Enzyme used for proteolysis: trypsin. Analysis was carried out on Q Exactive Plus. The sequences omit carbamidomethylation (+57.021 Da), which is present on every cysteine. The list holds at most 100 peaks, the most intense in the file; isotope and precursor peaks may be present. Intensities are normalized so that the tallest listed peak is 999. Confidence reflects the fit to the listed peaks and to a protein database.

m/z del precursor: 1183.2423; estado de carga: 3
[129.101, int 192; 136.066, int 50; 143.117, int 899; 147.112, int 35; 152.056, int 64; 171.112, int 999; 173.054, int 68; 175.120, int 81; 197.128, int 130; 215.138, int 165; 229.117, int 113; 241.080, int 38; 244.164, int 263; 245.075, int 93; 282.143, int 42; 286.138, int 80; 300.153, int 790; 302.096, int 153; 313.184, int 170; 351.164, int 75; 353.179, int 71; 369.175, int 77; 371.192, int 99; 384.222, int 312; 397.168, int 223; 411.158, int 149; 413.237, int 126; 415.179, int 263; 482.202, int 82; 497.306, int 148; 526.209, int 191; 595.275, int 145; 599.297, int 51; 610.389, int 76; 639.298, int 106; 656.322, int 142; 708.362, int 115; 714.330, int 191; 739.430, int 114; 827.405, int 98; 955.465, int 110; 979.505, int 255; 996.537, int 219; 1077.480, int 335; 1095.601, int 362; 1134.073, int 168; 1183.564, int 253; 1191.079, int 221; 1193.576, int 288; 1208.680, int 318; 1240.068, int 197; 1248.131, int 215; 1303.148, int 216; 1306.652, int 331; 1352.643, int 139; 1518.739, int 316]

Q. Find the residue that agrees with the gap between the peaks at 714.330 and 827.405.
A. Delta = 113.075; match: leucine or isoleucine (L/I) (residue mass 113.084).

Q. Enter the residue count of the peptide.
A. 31 residues.

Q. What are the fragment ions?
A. 147.11 (y1 +K), 244.16 (y2 +P), 411.16 (y3 +S[Phospho]), 482.20 (y4 +A), 595.28 (y5 +L), 708.36 (y6 +L), 1193.58 (y10), 1306.65 (y11 +L), 171.11 (b2 +AV), 300.15 (b3 +E), 413.24 (b4 +L), 714.33 (b7 +GDE), 827.41 (b8 +L), 955.47 (b9 +Q), 129.10 (y1-H2O), 313.18 (y3-H3PO4), 384.22 (y4-H3PO4), 497.31 (y5-H3PO4), 610.39 (y6-H3PO4), 739.43 (y7-H3PO4), 996.54 (y9-H3PO4), 1077.48 (y9-NH3), 1095.60 (y10-H3PO4), 1208.68 (y11-H3PO4), 1134.07 (y20-H3PO4^2), 1248.13 (y22-H3PO4^2), 1352.64 (y23-NH3^2), 282.14 (b3-H2O), 143.12 (a2), 173.05 (internal GD), 229.12 (internal VE), 245.08 (internal DE), 286.14 (internal LGD), 302.10 (internal GDE), 353.18 (internal ELQ-H2O), 371.19 (internal ELQ), 415.18 (internal ELGD)

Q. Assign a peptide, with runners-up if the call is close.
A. AVELGDELQIDAIDDQKCDILVQEELLAS[Phospho]PK
Posterior probability: 99%

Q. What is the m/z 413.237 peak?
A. The ion b4 accounts for m/z 413.237: the first 4 residues (AVEL), charge 1+.

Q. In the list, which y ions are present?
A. y1, y2, y3, y4, y5, y6, y10 and y11.